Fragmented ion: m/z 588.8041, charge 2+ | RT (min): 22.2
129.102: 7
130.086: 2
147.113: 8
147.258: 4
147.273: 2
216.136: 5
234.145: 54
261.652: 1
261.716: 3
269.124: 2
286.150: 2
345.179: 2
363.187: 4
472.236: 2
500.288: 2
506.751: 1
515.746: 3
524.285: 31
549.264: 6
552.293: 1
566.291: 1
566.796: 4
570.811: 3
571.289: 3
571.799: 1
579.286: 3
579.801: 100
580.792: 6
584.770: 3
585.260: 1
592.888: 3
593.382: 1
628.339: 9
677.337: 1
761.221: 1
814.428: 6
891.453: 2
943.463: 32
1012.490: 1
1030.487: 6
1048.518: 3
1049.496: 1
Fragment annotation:
147.113,y1
234.145,y2
363.187,y3
549.264,y4
677.337,y5
891.453,y7
524.285,y8++
286.150,b2
500.288,b4
628.339,b5
814.428,b6
943.463,b7
472.236,b7++
1030.487,b8
515.746,b8++
129.102,y1-H2O
130.086,y1-NH3
216.136,y2-H2O
345.179,y3-H2O
269.124,b2-NH3
1012.490,b8-H2O
506.751,b8-H2O++
579.801,parent-H2O++
Top hit: ERTLQWESK [very high, 99%]
Calculated monoisotopic mass: 1175.5935 Da
Mass error: +0.1 ppm
Bond coverage: 7 of 8
Residues the ladder does not order: T3-L4

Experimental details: Fragmentation mode: HCD. The peptides are synthetic standards.